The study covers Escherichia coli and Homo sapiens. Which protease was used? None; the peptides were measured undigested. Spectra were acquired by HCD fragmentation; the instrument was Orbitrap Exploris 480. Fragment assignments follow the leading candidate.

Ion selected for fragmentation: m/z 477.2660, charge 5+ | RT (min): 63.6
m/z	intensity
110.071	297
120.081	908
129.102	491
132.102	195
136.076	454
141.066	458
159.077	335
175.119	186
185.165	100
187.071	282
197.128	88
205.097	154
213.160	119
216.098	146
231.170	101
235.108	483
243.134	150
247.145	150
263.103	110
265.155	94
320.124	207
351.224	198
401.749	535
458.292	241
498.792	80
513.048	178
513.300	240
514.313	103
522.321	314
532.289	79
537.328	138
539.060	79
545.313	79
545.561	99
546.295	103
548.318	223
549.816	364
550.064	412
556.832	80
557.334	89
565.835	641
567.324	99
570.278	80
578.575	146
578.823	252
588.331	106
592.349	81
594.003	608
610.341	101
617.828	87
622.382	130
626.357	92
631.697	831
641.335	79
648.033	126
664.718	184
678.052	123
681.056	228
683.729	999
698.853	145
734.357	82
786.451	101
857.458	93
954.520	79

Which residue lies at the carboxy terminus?
Arginine, written R.

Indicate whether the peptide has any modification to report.
No, nothing to report.

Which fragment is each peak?
175.12 [y1] | 351.22 [y6²⁺] | 401.75 [y7²⁺] | 458.29 [y8²⁺] | 522.32 [y10²⁺] | 565.84 [y11²⁺] | 622.38 [y12²⁺] | 548.32 [y15³⁺] | 594.00 [y16³⁺] | 631.70 [y17³⁺] | 664.72 [y18³⁺] | 683.73 [y19³⁺] | 187.07 [b2] | 570.28 [b10²⁺] | 698.85 [b13²⁺] | 514.31 [y4-NH3] | 556.83 [y11-H2O²⁺] | 617.83 [b11-H2O²⁺] | 159.08 [a2] | 185.17 [internal VL-CO] | 205.10 [internal FG] | 213.16 [internal VL] | 216.10 [internal SGA] | 235.11 [internal DF-CO] | 243.13 [internal EL] | 263.10 [internal DF] | 320.12 [internal DFG] | 110.07 [imm. H] | 120.08 [imm. F] | 557.33 [y11-H2O²⁺ 13C]

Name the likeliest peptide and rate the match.
ADFGVLHRNELSGALTGLTRVR (secure, 99%)

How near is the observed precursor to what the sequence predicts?
From the calculated m/z, 477.2658, an error of +0.4 ppm follows.

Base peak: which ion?
Assignment for m/z 683.729: y19³⁺, i.e. the last 19 residues (GVLHRNELSGALTGLTRVR), charge 3+.

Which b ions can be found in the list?
b2, b10 and b13.